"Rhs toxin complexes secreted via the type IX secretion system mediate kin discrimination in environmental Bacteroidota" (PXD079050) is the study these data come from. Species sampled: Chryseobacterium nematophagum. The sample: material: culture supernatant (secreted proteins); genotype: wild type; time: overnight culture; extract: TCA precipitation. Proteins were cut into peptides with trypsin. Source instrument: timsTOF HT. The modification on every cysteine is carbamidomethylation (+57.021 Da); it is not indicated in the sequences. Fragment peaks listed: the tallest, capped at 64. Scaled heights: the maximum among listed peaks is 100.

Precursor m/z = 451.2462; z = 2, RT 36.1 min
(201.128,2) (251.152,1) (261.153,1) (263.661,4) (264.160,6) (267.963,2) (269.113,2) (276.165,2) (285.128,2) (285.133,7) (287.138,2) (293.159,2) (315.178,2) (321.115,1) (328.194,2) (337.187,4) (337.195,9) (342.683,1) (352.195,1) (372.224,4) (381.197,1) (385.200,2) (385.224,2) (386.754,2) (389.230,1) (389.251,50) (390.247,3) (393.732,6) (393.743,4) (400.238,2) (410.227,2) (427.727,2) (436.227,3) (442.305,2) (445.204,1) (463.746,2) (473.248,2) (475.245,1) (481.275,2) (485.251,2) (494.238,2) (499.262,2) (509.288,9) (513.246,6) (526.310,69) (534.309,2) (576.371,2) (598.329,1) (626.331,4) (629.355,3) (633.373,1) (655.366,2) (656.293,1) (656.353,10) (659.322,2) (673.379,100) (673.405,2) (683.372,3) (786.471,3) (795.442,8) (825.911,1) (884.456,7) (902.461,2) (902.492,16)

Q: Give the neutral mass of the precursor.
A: 900.478 Da, i.e. (m/z − 1.00728) × 2.

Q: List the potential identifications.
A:
* DIFHLTR, 99%

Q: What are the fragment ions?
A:
| m/z | ion |
|---|---|
| 251.152 | internal HL |
| 263.661 | y4^2 |
| 276.165 | y2 |
| 285.133 | internal FH |
| 328.194 | y5-H2O^2 |
| 337.195 | y5^2 |
| 372.224 | y3-NH3 |
| 385.224 | y6-NH3^2 |
| 389.251 | y3 |
| 393.732 | y6^2 |
| 485.251 | a4 |
| 509.288 | y4-NH3 |
| 513.246 | b4 |
| 526.310 | y4 |
| 626.331 | b5 |
| 655.366 | y5-H2O |
| 656.353 | y5-NH3 |
| 673.379 | y5 |
| 786.471 | y6 |

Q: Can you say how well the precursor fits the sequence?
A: With a calculated m/z of 451.2482, the error comes to -4.3 ppm.

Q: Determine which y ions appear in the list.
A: y2, y3, y4, y5 and y6.

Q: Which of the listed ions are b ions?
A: b4 and b5.